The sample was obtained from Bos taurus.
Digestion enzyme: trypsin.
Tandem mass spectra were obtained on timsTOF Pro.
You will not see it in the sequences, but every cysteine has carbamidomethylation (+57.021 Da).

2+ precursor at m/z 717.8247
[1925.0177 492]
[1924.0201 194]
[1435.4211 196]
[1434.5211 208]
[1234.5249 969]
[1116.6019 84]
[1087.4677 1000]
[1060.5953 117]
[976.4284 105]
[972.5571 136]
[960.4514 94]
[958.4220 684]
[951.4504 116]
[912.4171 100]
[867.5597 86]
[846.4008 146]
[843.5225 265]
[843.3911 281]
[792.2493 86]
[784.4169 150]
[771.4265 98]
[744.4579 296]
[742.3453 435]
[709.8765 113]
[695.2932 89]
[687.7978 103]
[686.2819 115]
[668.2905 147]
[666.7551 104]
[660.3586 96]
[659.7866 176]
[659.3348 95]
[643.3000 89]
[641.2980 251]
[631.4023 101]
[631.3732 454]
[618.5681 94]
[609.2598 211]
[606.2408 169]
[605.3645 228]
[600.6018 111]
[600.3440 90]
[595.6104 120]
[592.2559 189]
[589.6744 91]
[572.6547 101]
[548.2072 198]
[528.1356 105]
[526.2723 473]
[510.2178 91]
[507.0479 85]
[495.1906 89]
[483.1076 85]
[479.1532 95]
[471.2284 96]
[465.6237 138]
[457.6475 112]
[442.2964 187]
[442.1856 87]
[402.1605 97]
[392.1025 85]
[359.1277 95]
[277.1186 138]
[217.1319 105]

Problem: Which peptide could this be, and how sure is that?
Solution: VTFEDTTDFFGR, probability 99%

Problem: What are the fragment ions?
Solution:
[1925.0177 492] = ?
[1924.0201 194] = ?
[1435.4211 196] = ?
[1434.5211 208] = ?
[1234.5249 969] = y10
[1116.6019 84] = ?
[1087.4677 1000] = y9
[1060.5953 117] = ?
[976.4284 105] = ?
[972.5571 136] = ?
[960.4514 94] = ?
[958.4220 684] = y8
[951.4504 116] = ?
[912.4171 100] = ?
[867.5597 86] = ?
[846.4008 146] = ?
[843.5225 265] = ?
[843.3911 281] = y7
[792.2493 86] = ?
[784.4169 150] = ?
[771.4265 98] = ?
[744.4579 296] = ?
[742.3453 435] = y6
[709.8765 113] = ?
[695.2932 89] = ?
[687.7978 103] = ?
[686.2819 115] = ?
[668.2905 147] = y11++
[666.7551 104] = ?
[660.3586 96] = ?
[659.7866 176] = ?
[659.3348 95] = ?
[643.3000 89] = ?
[641.2980 251] = y5
[631.4023 101] = ?
[631.3732 454] = ?
[618.5681 94] = ?
[609.2598 211] = y10-NH3++
[606.2408 169] = ?
[605.3645 228] = ?
[600.6018 111] = ?
[600.3440 90] = ?
[595.6104 120] = ?
[592.2559 189] = b5
[589.6744 91] = ?
[572.6547 101] = ?
[548.2072 198] = ?
[528.1356 105] = ?
[526.2723 473] = y4
[510.2178 91] = ?
[507.0479 85] = ?
[495.1906 89] = ?
[483.1076 85] = ?
[479.1532 95] = ?
[471.2284 96] = ?
[465.6237 138] = ?
[457.6475 112] = ?
[442.2964 187] = ?
[442.1856 87] = ?
[402.1605 97] = ?
[392.1025 85] = ?
[359.1277 95] = ?
[277.1186 138] = ?
[217.1319 105] = ?